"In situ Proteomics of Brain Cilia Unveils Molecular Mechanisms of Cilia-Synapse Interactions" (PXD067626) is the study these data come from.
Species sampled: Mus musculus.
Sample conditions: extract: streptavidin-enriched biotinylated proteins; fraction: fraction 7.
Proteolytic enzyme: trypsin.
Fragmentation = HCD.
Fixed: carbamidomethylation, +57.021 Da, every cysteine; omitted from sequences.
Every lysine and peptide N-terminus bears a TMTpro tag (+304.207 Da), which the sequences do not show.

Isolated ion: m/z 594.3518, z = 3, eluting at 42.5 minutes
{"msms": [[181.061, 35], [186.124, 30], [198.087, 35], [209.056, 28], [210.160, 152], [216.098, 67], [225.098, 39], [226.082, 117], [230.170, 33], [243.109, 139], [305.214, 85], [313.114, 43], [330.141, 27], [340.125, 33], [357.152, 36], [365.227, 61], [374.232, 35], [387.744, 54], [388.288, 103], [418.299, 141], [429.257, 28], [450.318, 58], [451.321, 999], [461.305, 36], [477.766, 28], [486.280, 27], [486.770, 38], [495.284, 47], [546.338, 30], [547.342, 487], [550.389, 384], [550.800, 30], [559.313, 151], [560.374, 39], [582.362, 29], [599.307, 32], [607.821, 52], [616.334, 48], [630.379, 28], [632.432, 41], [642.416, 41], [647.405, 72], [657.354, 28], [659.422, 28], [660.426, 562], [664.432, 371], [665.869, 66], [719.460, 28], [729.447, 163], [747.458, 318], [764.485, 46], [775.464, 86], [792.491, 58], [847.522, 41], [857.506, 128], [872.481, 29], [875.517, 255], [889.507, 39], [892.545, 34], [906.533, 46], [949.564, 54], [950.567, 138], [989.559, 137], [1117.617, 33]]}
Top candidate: LELSQNQNVK - high
Monoisotopic mass: 1780.0340 Da; Explained intensity: 72%; Backbone bonds with an ion: 9 of 9; Protein match: Transferrin receptor protein 1 (Tfrc, Q62351); Residues: 367-376; Organism: Mus musculus; Order not fixed by the main ion series: none
Peaks accounted for: y1 at 451.321 | y2 at 550.389 | y3 at 664.432 | y4 at 792.491 | y5 at 906.533 | b1 at 418.299 | b2 at 547.342 | b3 at 660.426 | b4 at 747.458 | b5 at 875.517 | b6 at 989.559 | b7 at 1117.617 | y3-NH3 at 647.405 | y4-NH3 at 775.464 | y5-NH3 at 889.507 | b3-H2O at 642.416 | b4-H2O at 729.447 | b5-H2O at 857.506 | a3 at 632.432 | a4 at 719.460 | a5 at 847.522 | internal-SQ-H2O at 198.087 | internal-SQ at 216.098 | internal-QN at 243.109 | internal-SQN at 330.141 | internal-NQN at 357.152 | cleaved tag at 305.214